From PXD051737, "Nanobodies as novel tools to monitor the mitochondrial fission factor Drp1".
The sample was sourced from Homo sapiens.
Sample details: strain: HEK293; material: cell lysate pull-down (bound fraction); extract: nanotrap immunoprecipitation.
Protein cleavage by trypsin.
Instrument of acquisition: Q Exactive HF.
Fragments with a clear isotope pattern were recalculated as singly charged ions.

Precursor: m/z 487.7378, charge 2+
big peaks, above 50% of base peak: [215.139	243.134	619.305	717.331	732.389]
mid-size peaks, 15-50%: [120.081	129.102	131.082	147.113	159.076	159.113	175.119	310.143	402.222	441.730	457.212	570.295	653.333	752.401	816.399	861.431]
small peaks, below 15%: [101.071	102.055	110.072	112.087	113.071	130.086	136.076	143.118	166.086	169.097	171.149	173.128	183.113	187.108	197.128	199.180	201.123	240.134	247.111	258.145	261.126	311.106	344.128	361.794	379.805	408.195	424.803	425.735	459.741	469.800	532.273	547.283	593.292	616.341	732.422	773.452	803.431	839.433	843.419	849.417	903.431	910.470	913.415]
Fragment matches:
147.113 → y1 +K
310.143 → y2 +M(diox)
457.212 → y3 +F
570.295 → y4 +L
717.331 → y5 +M(ox)
816.399 → y6 +V
903.431 → y7 +S
159.076 → b2 +AS
258.145 → b3 +V
129.102 → y1-18
130.086 → y1-17
653.333 → y5-64
752.401 → y6-64
839.433 → y7-64
240.134 → b3-18
131.082 → a2
408.195 → internal-M(ox)LF
120.081 → F immonium
Best match: ASVM(ox)LFM(diox)K (very likely)
Modifications: oxidation on M4 and dioxidation on M7; Theoretical neutral mass: 973.4613 Da; Error: -0.2 ppm; Intensity explained: 39%; Backbone bonds with an ion: 7 of 7; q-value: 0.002; Protein: Glutaredoxin-3 (GLRX3, O76003); Order taken from the database: none